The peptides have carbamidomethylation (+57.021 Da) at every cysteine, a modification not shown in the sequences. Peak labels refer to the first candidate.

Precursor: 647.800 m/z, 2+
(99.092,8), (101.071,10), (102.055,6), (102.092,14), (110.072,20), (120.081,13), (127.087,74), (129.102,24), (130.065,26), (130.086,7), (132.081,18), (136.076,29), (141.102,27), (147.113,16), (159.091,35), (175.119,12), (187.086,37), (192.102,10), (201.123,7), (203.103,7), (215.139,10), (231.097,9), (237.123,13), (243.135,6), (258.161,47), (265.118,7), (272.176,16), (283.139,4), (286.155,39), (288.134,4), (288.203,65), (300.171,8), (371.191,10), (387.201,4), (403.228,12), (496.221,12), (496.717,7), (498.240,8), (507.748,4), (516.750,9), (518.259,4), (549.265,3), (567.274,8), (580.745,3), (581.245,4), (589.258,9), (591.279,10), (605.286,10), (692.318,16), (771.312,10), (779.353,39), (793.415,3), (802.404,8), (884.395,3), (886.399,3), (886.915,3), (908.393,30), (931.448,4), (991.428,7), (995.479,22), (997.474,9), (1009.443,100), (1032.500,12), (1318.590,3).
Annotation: 175.119 y1; 288.203 y2; 403.228 y3; 518.259 y4; 605.286 y5; 692.318 y6; 779.353 y7; 908.393 y8; 1009.443 y9; 286.155 b2; 387.201 b3; 991.428 y9-H2O; 496.221 y9-H2O++; 496.717 y9-NH3++; 589.258 y10-H2O++; 498.240 b4-H2O; 258.161 a2; 203.103 int TE-CO; 231.097 int TE; 288.134 int WT; 102.055 Imm-E; 159.091 Imm-W
Sequence: VWTESSSDDLR
Assignment confidence: 99%
PTMs: none
Chemical formula: C54H83N15O22
Calculated monoisotopic mass: 1293.5837 Da
Share of listed intensity explained: 47%
Protein's organism: Homo sapiens
Order taken from the database: V1-W2

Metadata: Source species: Homo sapiens. The digest was prepared with trypsin. Acquired with HCD fragmentation.